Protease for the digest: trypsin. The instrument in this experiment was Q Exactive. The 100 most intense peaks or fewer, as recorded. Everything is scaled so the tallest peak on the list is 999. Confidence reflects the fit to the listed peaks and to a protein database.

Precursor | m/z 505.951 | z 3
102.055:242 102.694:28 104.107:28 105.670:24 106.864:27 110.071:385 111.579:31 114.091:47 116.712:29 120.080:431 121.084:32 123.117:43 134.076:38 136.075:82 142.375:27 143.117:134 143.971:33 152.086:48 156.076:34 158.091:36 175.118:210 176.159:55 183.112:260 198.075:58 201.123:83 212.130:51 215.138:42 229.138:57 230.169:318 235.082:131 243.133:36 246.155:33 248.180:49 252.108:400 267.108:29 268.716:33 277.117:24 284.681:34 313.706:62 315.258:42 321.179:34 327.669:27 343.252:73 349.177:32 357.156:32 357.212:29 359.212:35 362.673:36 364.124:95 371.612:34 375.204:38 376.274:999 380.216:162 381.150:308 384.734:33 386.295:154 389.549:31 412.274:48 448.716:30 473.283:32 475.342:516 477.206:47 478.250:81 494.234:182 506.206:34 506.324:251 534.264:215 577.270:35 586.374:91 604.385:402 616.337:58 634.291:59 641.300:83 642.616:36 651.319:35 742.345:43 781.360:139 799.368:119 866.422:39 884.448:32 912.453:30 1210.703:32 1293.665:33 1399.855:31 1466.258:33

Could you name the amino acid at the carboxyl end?
Lysine, i.e. K.

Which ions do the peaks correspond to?
102.055 -> imm E; 110.071 -> imm H; 120.080 -> imm F; 121.084 -> imm F M+1; 215.138 -> int. EL-CO; 230.169 -> intact tag; 235.082 -> b2-NH3+; 243.133 -> int. EL; 252.108 -> b2+; 267.108 -> int. HE; 362.673 -> b6-H2O++; 364.124 -> b3-NH3+; 376.274 -> y1+; 381.150 -> b3+; 475.342 -> y2+; 477.206 -> b4-NH3+; 494.234 -> b4+; 586.374 -> y3-H2O+; 604.385 -> y3+; 641.300 -> b5+; 742.345 -> b6+; 781.360 -> b7-H2O+; 799.368 -> b7+; 912.453 -> b8+

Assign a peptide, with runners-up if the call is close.
NHELFTGIEVK[TMT6plex] 0.99

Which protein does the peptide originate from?
Sidoreflexin (NEMVEDRAFT_v1g98958, A7RZJ3), residues 214 to 224.

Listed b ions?
b2, b3, b4, b5, b6, b7 and b8.

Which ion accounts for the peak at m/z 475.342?
m/z 475.342 corresponds to y2+, i.e. the last 2 residues (VK), charge 1+.